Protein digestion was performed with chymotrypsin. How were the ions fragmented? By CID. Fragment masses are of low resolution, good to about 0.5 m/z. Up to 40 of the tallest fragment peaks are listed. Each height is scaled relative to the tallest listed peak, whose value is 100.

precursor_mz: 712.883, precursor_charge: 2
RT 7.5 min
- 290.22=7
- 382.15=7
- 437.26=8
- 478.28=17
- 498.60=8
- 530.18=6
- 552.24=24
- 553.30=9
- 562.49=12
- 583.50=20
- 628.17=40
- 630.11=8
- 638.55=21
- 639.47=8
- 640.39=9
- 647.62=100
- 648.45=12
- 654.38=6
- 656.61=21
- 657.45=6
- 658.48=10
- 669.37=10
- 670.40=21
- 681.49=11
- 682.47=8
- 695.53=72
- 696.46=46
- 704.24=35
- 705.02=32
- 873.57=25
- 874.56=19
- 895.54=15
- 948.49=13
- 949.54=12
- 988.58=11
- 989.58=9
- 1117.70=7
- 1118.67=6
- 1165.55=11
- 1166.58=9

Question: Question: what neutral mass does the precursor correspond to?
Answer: Multiplying (m/z − 1.00728) by 2 gives a neutral mass of 1423.751 Da.

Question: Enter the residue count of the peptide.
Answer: It has 12 residues.

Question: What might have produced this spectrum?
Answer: GIHEDSQNRKKL
Confidence: very high, 99%

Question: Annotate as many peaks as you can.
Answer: 658.48 -> y5+, 873.57 -> y7+, 988.58 -> y8+, 1117.70 -> y9+, 628.17 -> y10++, 437.26 -> b4+, 552.24 -> b5+, 1165.55 -> b10+, 583.50 -> b10++, 647.62 -> b11++, 640.39 -> y5-H2O+, 290.22 -> b3-H2O+, 704.24 -> precursor-H2O++, 553.30 -> b5+ 13C, 1166.58 -> b10+ 13C